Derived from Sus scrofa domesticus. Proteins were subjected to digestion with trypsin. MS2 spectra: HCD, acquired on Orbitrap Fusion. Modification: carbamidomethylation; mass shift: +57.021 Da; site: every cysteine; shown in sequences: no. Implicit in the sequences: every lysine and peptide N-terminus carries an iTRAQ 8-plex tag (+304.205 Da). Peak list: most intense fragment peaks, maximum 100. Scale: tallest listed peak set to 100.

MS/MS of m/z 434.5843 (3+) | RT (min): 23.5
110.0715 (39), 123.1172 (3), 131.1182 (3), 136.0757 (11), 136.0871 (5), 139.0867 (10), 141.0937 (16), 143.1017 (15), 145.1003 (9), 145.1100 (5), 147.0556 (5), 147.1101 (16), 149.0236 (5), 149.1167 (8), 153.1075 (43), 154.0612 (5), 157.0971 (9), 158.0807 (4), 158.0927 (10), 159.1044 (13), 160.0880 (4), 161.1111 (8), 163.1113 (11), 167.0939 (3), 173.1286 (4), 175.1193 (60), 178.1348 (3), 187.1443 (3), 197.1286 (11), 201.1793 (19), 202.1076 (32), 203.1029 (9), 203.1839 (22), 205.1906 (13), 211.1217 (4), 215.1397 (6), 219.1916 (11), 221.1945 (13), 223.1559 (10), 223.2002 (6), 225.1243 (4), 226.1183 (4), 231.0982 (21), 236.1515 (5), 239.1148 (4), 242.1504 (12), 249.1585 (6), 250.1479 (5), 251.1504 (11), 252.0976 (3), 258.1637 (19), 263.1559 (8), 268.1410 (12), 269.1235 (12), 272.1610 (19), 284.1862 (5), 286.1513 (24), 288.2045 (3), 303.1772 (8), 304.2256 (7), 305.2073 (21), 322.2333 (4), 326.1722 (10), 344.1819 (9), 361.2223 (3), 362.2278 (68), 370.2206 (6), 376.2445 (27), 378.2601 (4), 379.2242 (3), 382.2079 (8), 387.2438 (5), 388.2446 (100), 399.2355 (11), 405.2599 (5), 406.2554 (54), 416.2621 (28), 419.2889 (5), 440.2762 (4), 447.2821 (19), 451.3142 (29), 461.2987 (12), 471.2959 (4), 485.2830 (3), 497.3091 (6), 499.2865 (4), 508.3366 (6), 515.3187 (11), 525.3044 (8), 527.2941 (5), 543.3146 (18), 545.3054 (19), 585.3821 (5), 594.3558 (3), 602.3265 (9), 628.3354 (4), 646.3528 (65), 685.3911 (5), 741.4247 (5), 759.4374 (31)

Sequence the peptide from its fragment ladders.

Converting the precursor at m/z 434.5843 (3+) to neutral mass gives 1300.731 Da.

Here is the y series, read from the C-terminus and starting from water plus a proton (19.018):
y1 175.1193: +156.1015 = R
y2 303.1772: +128.0579 = Q
y3 416.2621: +113.0849 = L/I
y4 545.3054: +129.0433 = E
y5 646.3528: +101.0474 = T
y6 759.4374: +113.0846 = L/I
Delta mass, final y ion to intact peptide (MH+): 542.30 = a gap consistent with H + T, after taking off the terminal +304.21

From a start of one proton (1.007), the b ions read from the N-terminal end:
b1 406.2554: +405.2481 = T with the terminal +304.21
b2 543.3146: +137.0592 = H

The sequence assigned to this spectrum is THLTELQR, and its computed mass is 1300.741 Da. Note that the steps do not separate L from I.

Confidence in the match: 99%
Peak labels:
ion	m/z
y1	175.1193
y2	303.1772
y3	416.2621
y4	545.3054
y5	646.3528
y6	759.4374
b1	406.2554
b2	543.3146
b2^2	272.1610
b4^2	379.2242
y1-NH3	158.0927
y2-NH3	286.1513
y3-NH3	399.2355
y4-H2O	527.2941
y5-H2O	628.3354
y6-H2O	741.4247
b2-H2O	525.3044
b2-H2O^2	263.1559
b4-H2O^2	370.2206
a1	378.2601
a2	515.3187
internal LTE-H2O	326.1722
internal LTE	344.1819
imm H	110.0715